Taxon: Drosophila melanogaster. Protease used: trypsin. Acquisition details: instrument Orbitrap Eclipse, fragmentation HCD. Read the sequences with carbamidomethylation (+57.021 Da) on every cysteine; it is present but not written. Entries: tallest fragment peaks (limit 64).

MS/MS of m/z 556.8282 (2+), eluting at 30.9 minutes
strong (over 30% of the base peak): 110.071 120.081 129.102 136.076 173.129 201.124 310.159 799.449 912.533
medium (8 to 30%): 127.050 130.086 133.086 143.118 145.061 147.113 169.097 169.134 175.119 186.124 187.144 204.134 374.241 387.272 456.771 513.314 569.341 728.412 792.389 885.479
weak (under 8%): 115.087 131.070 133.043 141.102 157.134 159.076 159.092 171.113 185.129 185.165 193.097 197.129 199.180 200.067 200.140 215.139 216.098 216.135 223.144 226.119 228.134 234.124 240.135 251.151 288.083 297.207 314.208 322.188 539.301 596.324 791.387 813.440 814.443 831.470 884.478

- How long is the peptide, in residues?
  The peptide has 9 residues.

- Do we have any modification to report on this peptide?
  Yes, it carries biotinylation on K5.

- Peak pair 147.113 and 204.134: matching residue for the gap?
  The residue matching the gap of 57.021 is glycine (G), residue mass 57.021.

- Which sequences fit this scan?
  SLIAK[Biotin]GLGK
Chance of being right: 0.90

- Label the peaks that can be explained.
  - y1, 147.113
- y2, 204.134
- y4, 374.241
- y5, 728.412
- y6, 799.449
- y7, 912.533
- y7++, 456.771
- y8++, 513.314
- b2, 201.124
- b3, 314.208
- y1-H2O, 129.102
- y1-NH3, 130.086
- y2-H2O, 186.124
- a2, 173.129
- int(GLG), 228.134
- int(IAK[Biotin]), 539.301
- int(IAK[Biotin]G), 596.324

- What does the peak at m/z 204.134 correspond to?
  The peak at m/z 204.134 is assigned to y2, which represents the last 2 residues (GK), charge 1+.

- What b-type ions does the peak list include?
  b2 and b3.

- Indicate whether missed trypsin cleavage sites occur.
  Zero missed sites.